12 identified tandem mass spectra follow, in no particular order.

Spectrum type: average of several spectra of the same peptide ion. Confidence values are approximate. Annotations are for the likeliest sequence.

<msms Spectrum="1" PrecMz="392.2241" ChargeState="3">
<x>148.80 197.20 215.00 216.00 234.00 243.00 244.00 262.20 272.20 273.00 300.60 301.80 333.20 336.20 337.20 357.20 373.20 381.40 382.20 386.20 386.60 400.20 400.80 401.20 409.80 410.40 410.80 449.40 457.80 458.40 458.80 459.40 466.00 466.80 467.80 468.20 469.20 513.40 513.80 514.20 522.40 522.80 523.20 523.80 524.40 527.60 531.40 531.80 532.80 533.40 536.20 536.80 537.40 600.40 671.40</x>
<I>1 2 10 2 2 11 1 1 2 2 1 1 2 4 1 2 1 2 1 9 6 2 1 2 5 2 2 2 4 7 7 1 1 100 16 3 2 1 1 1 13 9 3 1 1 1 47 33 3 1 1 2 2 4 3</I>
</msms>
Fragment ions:
272.20	y2 +PR
600.40	y5 +SLK
671.40	y6 +A
336.20	y6++
409.80	y7++ +F
466.80	y8++ +N
531.40	y9++ +E
243.00	b2 +IE
457.80	y8-H2O++
522.40	y9-H2O++
215.00	a2
386.20	prec-H2O+++
Sequence: IENFASLKPR
Certainty: 99%
Monoisotopic mass: 1173.6506 Da

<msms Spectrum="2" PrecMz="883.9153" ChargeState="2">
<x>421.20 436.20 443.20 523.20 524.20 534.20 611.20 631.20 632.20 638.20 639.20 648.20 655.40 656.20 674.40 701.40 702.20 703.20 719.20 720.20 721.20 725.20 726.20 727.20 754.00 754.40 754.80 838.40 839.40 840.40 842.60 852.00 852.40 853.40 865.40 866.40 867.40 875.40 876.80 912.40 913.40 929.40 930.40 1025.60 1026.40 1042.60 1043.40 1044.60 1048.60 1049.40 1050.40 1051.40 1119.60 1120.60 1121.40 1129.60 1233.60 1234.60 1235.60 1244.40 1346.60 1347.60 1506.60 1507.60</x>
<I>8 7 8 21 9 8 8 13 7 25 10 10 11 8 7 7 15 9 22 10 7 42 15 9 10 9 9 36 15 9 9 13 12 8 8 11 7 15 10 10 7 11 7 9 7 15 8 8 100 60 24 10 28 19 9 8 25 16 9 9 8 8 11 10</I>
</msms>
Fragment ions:
436.20	y3 +TC[+57.0215]R
523.20	y4 +S
638.20	y5 +D
725.20	y6 +S
838.40	y7 +L
1048.60	y9 +PI
1119.60	y10 +A
1233.60	y11 +N
1346.60	y12 +L
1506.60	y13 +C[+57.0215]
754.00	y13++
421.20	b3 +LM[+15.9949]C[+57.0215]
534.20	b4 +L
648.20	b5 +N
719.20	b6 +A
929.40	b8 +PI
1042.60	b9 +L
1129.60	b10 +S
1244.40	b11 +D
631.20	b5-NH3
701.40	b6-H2O
702.20	b6-NH3
912.40	b8-NH3
1025.60	b9-NH3
524.20	y4 M+1
639.20	y5 M+1
703.20	b6-NH3 M+1
720.20	b6 M+1
726.20	y6 M+1
839.40	y7 M+1
913.40	b8-NH3 M+1
930.40	b8 M+1
1026.40	b9-NH3 M+1
1043.40	b9 M+1
1049.40	y9 M+1
1120.60	y10 M+1
1234.60	y11 M+1
1347.60	y12 M+1
1507.60	y13 M+1
Sequence: LM[+15.9949]C[+57.0215]LNAPILSDSTC[+57.0215]R
Certainty: 99%
Monoisotopic mass: 1765.8161 Da

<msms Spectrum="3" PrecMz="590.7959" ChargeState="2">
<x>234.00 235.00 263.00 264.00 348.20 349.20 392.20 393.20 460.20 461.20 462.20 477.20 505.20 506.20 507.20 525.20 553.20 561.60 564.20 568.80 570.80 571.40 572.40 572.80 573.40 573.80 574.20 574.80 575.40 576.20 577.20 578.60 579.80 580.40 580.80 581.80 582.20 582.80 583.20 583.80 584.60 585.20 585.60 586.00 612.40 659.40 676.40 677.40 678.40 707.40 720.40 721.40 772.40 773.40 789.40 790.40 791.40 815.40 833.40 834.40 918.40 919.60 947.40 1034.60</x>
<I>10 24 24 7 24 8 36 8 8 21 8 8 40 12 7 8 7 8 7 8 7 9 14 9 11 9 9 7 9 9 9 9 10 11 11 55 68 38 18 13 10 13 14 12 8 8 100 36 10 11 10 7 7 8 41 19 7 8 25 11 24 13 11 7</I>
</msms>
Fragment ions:
234.00	y2 +SK
348.20	y3 +N
461.20	y4 +L
676.40	y6 +SQ
789.40	y7 +I
918.40	y8 +E
460.20	y8++
263.00	b2 +DF
392.20	b3 +E
505.20	b4 +I
720.40	b6 +SQ
833.40	b7 +L
947.40	b8 +N
1034.60	b9 +S
772.40	y7-NH3
815.40	b7-H2O
235.00	a2
477.20	a4
564.20	a5
581.80	prec-H2O++
393.20	b3 M+1
462.20	y4 M+1
506.20	b4 M+1
677.40	y6 M+1
790.40	y7 M+1
834.40	b7 M+1
919.60	y8 M+1
Sequence: DFEISQLNSK
Certainty: 99%
Monoisotopic mass: 1179.5772 Da

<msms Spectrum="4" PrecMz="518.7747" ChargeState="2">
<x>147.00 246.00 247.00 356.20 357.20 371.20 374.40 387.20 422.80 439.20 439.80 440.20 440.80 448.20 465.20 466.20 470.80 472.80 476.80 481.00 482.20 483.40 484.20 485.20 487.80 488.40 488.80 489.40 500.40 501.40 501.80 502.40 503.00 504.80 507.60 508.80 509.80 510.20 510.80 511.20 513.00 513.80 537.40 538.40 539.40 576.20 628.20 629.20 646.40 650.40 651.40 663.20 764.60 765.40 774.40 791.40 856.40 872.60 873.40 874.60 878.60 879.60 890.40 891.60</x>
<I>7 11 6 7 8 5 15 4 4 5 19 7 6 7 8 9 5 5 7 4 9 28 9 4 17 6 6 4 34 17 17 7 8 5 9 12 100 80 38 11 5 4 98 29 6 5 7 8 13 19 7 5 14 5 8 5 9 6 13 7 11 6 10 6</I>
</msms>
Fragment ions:
374.40	y3 +QVK
537.40	y4 +Y
650.40	y5 +L
764.60	y6 +N
878.60	y7 +N
439.80	y7++
387.20	b4
500.40	b5 +L
791.40	b7 +YQ
890.40	b8 +V
482.20	b5-H2O
483.40	b5-NH3
646.40	b6-NH3
774.40	b7-NH3
872.60	b8-H2O
873.40	b8-NH3
509.80	prec-H2O++
484.20	b5-NH3 M+1
538.40	y4 M+1
651.40	y5 M+1
765.40	y6 M+1
874.60	b8-NH3 M+1
879.60	y7 M+1
891.60	b8 M+1
Sequence: GTNNLYQVK
Certainty: 99%
Monoisotopic mass: 1035.5349 Da

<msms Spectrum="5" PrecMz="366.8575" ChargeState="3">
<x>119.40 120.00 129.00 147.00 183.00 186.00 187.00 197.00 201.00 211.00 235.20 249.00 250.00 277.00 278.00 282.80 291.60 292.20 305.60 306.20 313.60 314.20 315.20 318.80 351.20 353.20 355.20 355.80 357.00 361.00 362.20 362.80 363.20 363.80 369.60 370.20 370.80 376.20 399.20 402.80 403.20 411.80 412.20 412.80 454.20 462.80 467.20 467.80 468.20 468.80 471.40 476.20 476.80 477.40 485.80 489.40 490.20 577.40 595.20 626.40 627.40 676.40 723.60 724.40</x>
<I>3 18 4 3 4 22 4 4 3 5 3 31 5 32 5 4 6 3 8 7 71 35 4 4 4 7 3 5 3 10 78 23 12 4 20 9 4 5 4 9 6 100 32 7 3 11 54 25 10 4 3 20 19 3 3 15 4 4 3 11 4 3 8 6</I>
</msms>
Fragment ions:
489.40	y4
626.40	y5 +H
313.60	y5++
723.60	y6 +P
362.20	y6++
411.80	y7++ +V
476.20	y8++ +E
277.00	b2 +FE
376.20	b3 +V
370.20	b6++ +PHE
402.80	y7-H2O++
249.00	a2
361.00	prec-H2O+++
490.20	y4 M+1
627.40	y5 M+1
Sequence: FEVPHENVK
Certainty: 99%
Monoisotopic mass: 1097.5506 Da

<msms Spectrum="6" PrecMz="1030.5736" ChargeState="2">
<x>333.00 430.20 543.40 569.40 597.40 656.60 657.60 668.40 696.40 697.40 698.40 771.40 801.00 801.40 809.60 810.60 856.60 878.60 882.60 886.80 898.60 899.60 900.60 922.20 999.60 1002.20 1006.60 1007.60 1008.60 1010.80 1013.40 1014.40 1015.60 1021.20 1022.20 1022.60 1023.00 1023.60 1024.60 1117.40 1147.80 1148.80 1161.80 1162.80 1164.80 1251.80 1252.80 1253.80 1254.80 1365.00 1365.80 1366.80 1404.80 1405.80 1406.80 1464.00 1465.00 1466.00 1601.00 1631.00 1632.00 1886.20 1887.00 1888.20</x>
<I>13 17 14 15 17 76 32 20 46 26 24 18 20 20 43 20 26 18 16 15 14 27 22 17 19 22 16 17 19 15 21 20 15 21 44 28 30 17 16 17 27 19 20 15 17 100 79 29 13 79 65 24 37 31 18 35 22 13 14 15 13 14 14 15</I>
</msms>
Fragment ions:
543.40	y5
656.60	y6 +L
899.60	y8 +QD
1164.80	y10 +QH
1251.80	y11 +S
1365.00	y12 +I
1464.00	y13 +V
1601.00	y14 +H
801.00	y14++
597.40	b5
696.40	b6 +V
809.60	b7 +I
1161.80	b10 +SQH
1404.80	b12 +QD
1631.00	b14 +LL
1886.20	b17 +AAI
882.60	y8-NH3
1147.80	y10-NH3
878.60	b8-H2O
1006.60	b9-H2O
1007.60	b9-NH3
569.40	a5
657.60	y6 M+1
697.40	b6 M+1
810.60	b7 M+1
1148.80	y10-NH3 M+1
1162.80	b10 M+1
1252.80	y11 M+1
1365.80	y12 M+1
1405.80	b12 M+1
1465.00	y13 M+1
1632.00	b14 M+1
1887.00	b17 M+1
Sequence: AFLQHVISQHQDLLAAIR
Certainty: 99%
Monoisotopic mass: 2059.1327 Da

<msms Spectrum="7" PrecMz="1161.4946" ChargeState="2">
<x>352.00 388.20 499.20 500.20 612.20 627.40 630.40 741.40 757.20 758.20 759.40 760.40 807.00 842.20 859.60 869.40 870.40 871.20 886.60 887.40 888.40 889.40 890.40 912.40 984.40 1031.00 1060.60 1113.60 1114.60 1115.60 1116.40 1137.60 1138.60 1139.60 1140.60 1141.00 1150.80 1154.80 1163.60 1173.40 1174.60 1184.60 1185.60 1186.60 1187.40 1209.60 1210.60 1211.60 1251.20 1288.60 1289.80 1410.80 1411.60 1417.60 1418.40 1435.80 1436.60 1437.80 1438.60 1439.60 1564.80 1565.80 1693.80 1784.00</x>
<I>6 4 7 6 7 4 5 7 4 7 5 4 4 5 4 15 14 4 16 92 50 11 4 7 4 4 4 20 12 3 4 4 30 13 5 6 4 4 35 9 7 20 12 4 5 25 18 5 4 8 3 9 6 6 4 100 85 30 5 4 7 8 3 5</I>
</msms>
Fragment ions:
912.40	y7
1138.60	y9 +PE
1209.60	y10 +A
1435.80	y12 +PE
1564.80	y13 +E
630.40	b5
887.40	b7 +QE
984.40	b8 +P
1113.60	b9 +E
1184.60	b10 +A
1410.80	b12 +PE
612.20	b5-H2O
741.40	b6-NH3
869.40	b7-H2O
859.60	a7
888.40	b7 M+1
1114.60	b9 M+1
1139.60	y9 M+1
1185.60	b10 M+1
1210.60	y10 M+1
1565.80	y13 M+1
Sequence: IEEEEQEPEAPEPFEYIDE
Certainty: 90%
Monoisotopic mass: 2320.9747 Da

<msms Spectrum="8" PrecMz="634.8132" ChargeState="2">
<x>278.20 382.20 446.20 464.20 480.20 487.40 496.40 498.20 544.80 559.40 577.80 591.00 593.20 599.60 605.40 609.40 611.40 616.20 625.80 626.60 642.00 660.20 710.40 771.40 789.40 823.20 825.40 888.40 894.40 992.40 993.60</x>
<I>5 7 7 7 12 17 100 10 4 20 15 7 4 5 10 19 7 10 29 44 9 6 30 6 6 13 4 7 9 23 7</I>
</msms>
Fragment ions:
480.20	y4
609.40	y5 +E
710.40	y6 +T
823.20	y7 +L
894.40	y8 +A
496.40	y9++ +P
577.80	y10++ +Y
278.20	b3 +GGY
446.20	b5 +PA
559.40	b6 +L
660.20	b7 +T
789.40	b8 +E
888.40	b9 +V
487.40	y9-H2O++
771.40	b8-H2O
625.80	prec-H2O++
626.60	prec-NH3++
Sequence: GGYPALTEVM[+15.9949]SK
Certainty: 99%
Monoisotopic mass: 1267.6118 Da | Protein's organism: Danio rerio

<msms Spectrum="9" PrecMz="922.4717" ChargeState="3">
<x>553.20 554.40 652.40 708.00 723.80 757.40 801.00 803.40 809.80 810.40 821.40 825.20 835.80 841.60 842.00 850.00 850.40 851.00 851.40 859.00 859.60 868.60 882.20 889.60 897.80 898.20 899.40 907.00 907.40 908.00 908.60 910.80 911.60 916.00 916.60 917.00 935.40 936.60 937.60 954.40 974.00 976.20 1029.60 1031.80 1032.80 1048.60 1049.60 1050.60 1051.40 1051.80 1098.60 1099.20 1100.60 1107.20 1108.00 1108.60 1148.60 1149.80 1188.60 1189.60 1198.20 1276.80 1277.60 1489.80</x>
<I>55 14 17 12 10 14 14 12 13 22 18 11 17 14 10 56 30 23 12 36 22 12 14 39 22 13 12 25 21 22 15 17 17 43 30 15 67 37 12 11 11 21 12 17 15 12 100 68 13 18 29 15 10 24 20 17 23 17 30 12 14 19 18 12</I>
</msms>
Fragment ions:
553.20	y4
652.40	y5 +V
935.40	y7 +PW
1049.60	y8 +N
1148.60	y9 +V
1276.80	y10 +Q
1029.60	y18++
1198.20	y21++ +LSH
821.40	b8
1489.80	b15
809.80	b16++ +Q
859.00	b17++ +V
916.00	b18++ +N
1107.20	b21++ +PWV
1188.60	b22++ +Y
803.40	b8-H2O
1100.60	b11-H2O
850.00	b17-H2O++
936.60	y7 M+1
1050.60	y8 M+1
Sequence: APSDLSHLPISNTGVQVNPWVYSQR
Certainty: 90%
Monoisotopic mass: 2764.3933 Da | Protein's organism: Danio rerio

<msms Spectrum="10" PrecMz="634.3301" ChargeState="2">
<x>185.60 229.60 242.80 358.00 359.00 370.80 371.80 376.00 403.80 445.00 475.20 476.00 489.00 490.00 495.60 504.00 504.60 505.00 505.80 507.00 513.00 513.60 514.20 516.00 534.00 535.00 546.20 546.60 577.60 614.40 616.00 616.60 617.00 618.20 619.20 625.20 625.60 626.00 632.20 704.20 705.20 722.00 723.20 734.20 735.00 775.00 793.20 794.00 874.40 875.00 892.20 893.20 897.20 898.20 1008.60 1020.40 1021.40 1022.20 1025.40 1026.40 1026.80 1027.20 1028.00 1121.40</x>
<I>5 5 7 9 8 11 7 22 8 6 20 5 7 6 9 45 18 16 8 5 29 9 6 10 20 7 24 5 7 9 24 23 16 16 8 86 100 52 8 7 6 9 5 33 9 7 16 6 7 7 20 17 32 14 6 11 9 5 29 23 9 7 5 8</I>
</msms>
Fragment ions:
376.00	y3 +QTK
475.20	y4 +V
546.20	y5 +A
734.20	y7 +TS
897.20	y8 +Y
1025.40	y9 +Q
513.00	y9++
577.60	y10++ +E
242.80	b2 +LE
370.80	b3 +Q
534.00	b4 +Y
722.00	b6 +TS
793.20	b7 +A
892.20	b8 +V
1020.40	b9 +Q
1121.40	b10 +T
358.00	y3-H2O
516.00	b4-H2O
618.20	b5-NH3
704.20	b6-H2O
874.40	b8-H2O
625.60	prec-H2O++
535.00	b4 M+1
619.20	b5-NH3 M+1
898.20	y8 M+1
1021.40	b9 M+1
1026.40	y9 M+1
Sequence: LEQYTSAVQTK
Certainty: 99%
Monoisotopic mass: 1266.6456 Da

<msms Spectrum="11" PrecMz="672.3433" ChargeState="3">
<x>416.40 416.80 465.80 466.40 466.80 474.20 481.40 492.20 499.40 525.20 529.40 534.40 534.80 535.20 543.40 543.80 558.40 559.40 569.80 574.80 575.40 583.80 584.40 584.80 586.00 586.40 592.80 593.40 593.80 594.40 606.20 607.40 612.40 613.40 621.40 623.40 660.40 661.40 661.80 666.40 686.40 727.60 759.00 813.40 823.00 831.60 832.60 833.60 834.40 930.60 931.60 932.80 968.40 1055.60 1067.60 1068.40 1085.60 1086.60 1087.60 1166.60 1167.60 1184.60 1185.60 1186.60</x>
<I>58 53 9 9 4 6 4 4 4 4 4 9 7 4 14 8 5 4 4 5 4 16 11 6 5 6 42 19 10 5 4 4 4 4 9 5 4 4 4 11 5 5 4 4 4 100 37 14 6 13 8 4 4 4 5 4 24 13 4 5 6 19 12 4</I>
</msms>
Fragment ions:
621.40	y5
831.60	y7 +PL
416.40	y7++
930.60	y8 +V
465.80	y8++
759.00	y13++
823.00	y14++ +Q
499.40	b4
612.40	b5 +L
1085.60	b9
543.40	b9++
1184.60	b10 +V
592.80	b10++
481.40	b4-H2O
534.40	b9-H2O++
1166.60	b10-H2O
1167.60	b10-NH3
583.80	b10-H2O++
666.40	prec-H2O+++
832.60	y7 M+1
931.60	y8 M+1
1086.60	b9 M+1
1185.60	b10 M+1
Sequence: EQLQLDDGWVPLETMLK
Certainty: 99%
Monoisotopic mass: 2014.0081 Da

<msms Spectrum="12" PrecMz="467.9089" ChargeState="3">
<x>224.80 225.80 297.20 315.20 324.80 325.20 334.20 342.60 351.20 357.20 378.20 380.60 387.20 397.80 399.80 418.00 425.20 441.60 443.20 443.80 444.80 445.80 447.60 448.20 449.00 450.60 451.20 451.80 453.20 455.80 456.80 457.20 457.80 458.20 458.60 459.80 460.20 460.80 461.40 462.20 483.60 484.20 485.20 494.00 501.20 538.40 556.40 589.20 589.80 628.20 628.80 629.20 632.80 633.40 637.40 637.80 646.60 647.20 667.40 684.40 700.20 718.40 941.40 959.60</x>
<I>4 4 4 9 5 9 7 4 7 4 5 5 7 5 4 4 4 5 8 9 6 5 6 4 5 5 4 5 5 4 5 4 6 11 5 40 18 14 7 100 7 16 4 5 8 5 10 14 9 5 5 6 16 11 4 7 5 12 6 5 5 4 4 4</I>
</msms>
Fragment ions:
315.20	y3 +PAK
443.20	y4 +K
556.40	y5 +L
684.40	y6 +Q
378.20	y7++ +A
459.80	y8++ +Y
589.20	y11++ +GSD
632.80	y12++ +S
484.20	b5
647.20	b6 +Y
718.40	b7 +A
297.20	y3-H2O
538.40	y5-H2O
629.20	b6-H2O
941.40	b9-H2O
462.20	prec-H2O+++
485.20	b5 M+1
Sequence: HSGSDYAQLKPAK
Certainty: 99%
Monoisotopic mass: 1400.7048 Da

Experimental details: Source species: Danio rerio. Fragmented using CID. Expect fragment mass errors of up to 0.5 m/z.